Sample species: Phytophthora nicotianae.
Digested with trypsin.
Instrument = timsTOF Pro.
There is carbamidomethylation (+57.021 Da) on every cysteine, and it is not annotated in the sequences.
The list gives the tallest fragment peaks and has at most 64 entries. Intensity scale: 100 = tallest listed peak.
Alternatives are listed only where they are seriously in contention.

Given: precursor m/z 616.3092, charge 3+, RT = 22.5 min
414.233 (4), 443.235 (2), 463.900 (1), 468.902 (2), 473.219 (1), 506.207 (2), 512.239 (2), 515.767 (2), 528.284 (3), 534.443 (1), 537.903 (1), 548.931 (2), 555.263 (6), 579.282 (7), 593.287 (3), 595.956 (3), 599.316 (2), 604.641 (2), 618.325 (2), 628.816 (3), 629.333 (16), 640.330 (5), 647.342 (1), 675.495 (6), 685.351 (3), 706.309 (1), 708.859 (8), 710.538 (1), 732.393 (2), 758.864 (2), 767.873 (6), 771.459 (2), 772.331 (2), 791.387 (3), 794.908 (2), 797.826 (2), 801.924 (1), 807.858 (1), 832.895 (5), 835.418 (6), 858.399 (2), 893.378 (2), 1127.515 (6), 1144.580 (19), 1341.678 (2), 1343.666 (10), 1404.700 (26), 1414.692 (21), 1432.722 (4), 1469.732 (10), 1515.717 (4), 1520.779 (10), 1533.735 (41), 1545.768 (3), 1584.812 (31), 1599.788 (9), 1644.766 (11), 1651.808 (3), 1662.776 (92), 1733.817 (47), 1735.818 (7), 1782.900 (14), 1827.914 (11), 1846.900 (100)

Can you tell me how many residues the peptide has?
15 residues long.

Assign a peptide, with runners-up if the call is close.
LAEEM[Oxidation]INEEINDVRR
How sure: probable, 90%

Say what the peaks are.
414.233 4 n/a
443.235 2 n/a
463.900 1 n/a
468.902 2 n/a
473.219 1 n/a
506.207 2 n/a
512.239 2 n/a
515.767 2 y8(2+)
528.284 3 y4-NH3
534.443 1 n/a
537.903 1 n/a
548.931 2 n/a
555.263 6 n/a
579.282 7 n/a
593.287 3 n/a
595.956 3 n/a
599.316 2 n/a
604.641 2 n/a
618.325 2 n/a
628.816 3 n/a
629.333 16 y10(2+)
640.330 5 n/a
647.342 1 n/a
675.495 6 n/a
685.351 3 n/a
706.309 1 n/a
708.859 8 n/a
710.538 1 n/a
732.393 2 n/a
758.864 2 y12-NH3(2+)
767.873 6 n/a
771.459 2 n/a
772.331 2 n/a
791.387 3 n/a
794.908 2 n/a
797.826 2 n/a
801.924 1 n/a
807.858 1 n/a
832.895 5 n/a
835.418 6 n/a
858.399 2 y14-H2O(2+)
893.378 2 n/a
1127.515 6 n/a
1144.580 19 y9
1341.678 2 n/a
1343.666 10 n/a
1404.700 26 y11
1414.692 21 n/a
1432.722 4 n/a
1469.732 10 y12-CH4SO
1515.717 4 y12-H2O
1520.779 10 n/a
1533.735 41 y12
1545.768 3 n/a
1584.812 31 n/a
1599.788 9 n/a
1644.766 11 y13-H2O
1651.808 3 n/a
1662.776 92 y13
1733.817 47 y14
1735.818 7 n/a
1782.900 14 n/a
1827.914 11 n/a
1846.900 100 prec

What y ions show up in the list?
y8, y9, y10, y11, y12, y13 and y14.

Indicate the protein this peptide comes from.
Uncharacterized protein (AM587_10001612, W2MAG5), residues 115 to 129.